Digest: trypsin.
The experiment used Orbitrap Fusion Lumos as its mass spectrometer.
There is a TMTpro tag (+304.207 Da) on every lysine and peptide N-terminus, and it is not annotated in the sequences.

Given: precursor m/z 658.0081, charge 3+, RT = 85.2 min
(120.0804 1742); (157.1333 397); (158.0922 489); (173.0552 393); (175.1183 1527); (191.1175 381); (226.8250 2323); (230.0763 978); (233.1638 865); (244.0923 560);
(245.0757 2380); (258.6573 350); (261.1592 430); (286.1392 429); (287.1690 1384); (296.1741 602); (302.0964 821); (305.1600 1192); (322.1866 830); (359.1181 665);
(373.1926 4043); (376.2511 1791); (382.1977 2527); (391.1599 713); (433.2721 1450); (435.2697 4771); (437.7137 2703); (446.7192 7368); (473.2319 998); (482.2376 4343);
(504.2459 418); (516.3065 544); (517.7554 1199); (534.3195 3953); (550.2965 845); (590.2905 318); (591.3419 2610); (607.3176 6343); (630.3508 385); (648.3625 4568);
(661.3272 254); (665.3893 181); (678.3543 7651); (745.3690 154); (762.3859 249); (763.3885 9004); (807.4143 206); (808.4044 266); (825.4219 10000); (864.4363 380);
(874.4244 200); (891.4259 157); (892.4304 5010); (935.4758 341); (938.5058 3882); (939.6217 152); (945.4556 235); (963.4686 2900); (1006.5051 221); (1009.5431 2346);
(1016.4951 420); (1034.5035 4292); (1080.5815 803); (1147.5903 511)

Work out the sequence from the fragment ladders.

Given a precursor m/z of 658.0081 and a charge of 3+, the neutral mass equals 1971.002 Da.

y series | from C-terminus | start H2O + H+ (19.018):
y1 175.1183: +156.1005 = R
y2 322.1866: +147.0683 = F
y3 435.2697: +113.0831 = L/I
y4 550.2965: +115.0268 = D
y5 607.3176: +57.0211 = G
y6 678.3543: +71.0367 = A
y7 825.4219: +147.0676 = F
y8 938.5058: +113.0839 = L/I
y9 1009.5431: +71.0373 = A
y10 1080.5815: +71.0384 = A
Mass difference, last y ion to MH+: 891.43 = residues not identified by this step

Reading the b ions from the N-terminus, with a proton (1.007) as the start:
b1 376.2511: +375.2438 = A with the terminal +304.21
b2 433.2721: +57.0210 = G
b3 534.3195: +101.0474 = T
b4 591.3419: +57.0224 = G
b5 648.3625: +57.0206 = G
b6 763.3885: +115.0260 = D
b7 892.4304: +129.0419 = E
b8 963.4686: +71.0382 = A
b9 1034.5035: +71.0349 = A
b10 1147.5903: +113.0868 = L/I

The matching sequence is AGTGGDEAALFAGDLFR, which has a calculated mass of 1971.002 Da. These steps cannot tell L from I.

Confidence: 0.99
Annotated peaks:
120.0804  imm. F
158.0922  y1-NH3
173.0552  internal-GD
175.1183  y1
230.0763  internal-GGD
233.1638  internal-LF-CO
244.0923  internal-AGD
245.0757  internal-DE
261.1592  internal-LF
286.1392  internal-GDL
302.0964  internal-GDE
305.1600  y2-NH3
322.1866  y2
359.1181  internal-GGDE
376.2511  b1
391.1599  internal-FAGD
433.2721  b2
435.2697  y3
516.3065  b3-H2O
534.3195  b3
550.2965  y4
590.2905  y5-NH3
591.3419  b4
607.3176  y5
630.3508  b5-H2O
648.3625  b5
661.3272  y6-NH3
678.3543  y6
763.3885  b6
807.4143  y7-H2O
808.4044  y7-NH3
825.4219  y7
864.4363  a7
874.4244  b7-H2O
892.4304  b7
935.4758  a8
938.5058  y8
945.4556  b8-H2O
963.4686  b8
1006.5051  a9
1009.5431  y9
1016.4951  b9-H2O
1034.5035  b9
1080.5815  y10
1147.5903  b10